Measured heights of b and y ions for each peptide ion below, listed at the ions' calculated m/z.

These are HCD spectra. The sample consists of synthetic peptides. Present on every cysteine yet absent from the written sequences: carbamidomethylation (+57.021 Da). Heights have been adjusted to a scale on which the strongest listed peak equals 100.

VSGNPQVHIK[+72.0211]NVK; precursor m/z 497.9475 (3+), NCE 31
147.11;84 (y1)
187.11;29 (b2)
244.13;18 (b3)
246.18;18 (y2)
358.17;17 (b4)
360.22;10 (y3)
405.75;2 (y6++)
560.34;17 (y4)
567.84;100 (y9++)
624.86;12 (y10++)
653.37;10 (y11++)
673.42;9 (y5)
682.35;1 (b7)
696.88;36 (y12++)
810.48;33 (y6)
909.55;23 (y7)
1037.61;2 (y8)
1134.66;11 (y9)
1246.65;1 (b11)

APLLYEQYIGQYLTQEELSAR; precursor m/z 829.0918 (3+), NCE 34
169.10;9 (b2)
175.12;22 (y1)
246.16;9 (y2)
282.18;13 (b3)
333.19;17 (y3)
395.27;9 (b4)
446.27;21 (y4)
467.24;2 (y8++)
558.33;7 (b5)
575.31;25 (y5)
605.31;1 (y10++)
687.37;6 (b6)
704.36;35 (y6)
815.43;26 (b7)
832.42;38 (y7)
933.46;100 (y8)
978.49;40 (b8)
1046.55;41 (y9)
1091.58;14 (b9)
1148.60;5 (b10)
1209.61;44 (y10)
1276.66;13 (b11)
1337.67;2 (y11)
1394.69;15 (y12)
1439.72;2 (b12)

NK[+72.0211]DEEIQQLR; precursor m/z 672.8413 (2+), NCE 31
175.12;98 (y1)
288.20;28 (y2)
315.17;66 (b2)
416.26;23 (y3)
430.19;13 (b3)
465.21;1 (b7++)
544.32;46 (y4)
559.24;8 (b4)
615.82;5 (y9++)
657.40;35 (y5)
688.28;7 (b5)
786.45;24 (y6)
801.36;5 (b6)
915.49;37 (y7)
929.42;1 (b7)
1030.52;100 (y8)
1057.48;1 (b8)
1170.56;1 (b9)

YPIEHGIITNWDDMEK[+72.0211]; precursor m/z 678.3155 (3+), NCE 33
261.12;17 (b2)
348.18;50 (y2)
448.18;7 (y6++)
462.25;4 (b8++)
479.22;47 (y3)
594.24;64 (y4)
697.33;5 (b6)
709.27;100 (y5)
765.85;23 (y12++)
830.37;11 (y13++)
886.91;22 (y14++)
895.35;82 (y6)
923.50;41 (b8)
935.44;61 (y15++)
1009.39;60 (y7)
1024.55;7 (b9)
1110.44;72 (y8)
1138.59;25 (b10)